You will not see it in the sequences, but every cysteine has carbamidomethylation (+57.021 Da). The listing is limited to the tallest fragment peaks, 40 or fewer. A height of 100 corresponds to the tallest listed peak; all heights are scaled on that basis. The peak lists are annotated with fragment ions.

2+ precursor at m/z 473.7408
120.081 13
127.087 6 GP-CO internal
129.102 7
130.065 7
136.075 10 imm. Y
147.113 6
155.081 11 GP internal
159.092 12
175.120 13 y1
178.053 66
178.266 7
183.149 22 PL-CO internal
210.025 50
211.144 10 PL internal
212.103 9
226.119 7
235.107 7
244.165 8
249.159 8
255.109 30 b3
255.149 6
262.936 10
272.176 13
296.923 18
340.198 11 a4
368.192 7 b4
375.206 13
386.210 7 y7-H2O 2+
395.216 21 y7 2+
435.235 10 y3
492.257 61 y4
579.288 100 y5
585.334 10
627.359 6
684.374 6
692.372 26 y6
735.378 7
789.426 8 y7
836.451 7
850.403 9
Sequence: [+43.0058]-GGPLSGPYR
Reliability: probable
Next best: -
PTMs: carbamylation on the N-terminus; Elemental formula: C41H63N13O13; Error: +0.2 ppm; Intensity explained: 53%; Protein match: Carbonic anhydrase 3 (Ca3, P16015); Protein's organism: Mus musculus; Neutral mass: 945.467 Da

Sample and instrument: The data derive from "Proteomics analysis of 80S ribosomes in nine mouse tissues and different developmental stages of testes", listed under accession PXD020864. The material is from Mus musculus. Sample conditions: material: liver; time: adult; extract: 80S ribosome (monosome) proteins. Digestion was done with trypsin. The mass spectrometer used was Orbitrap Fusion Lumos, with HCD as the fragmentation method.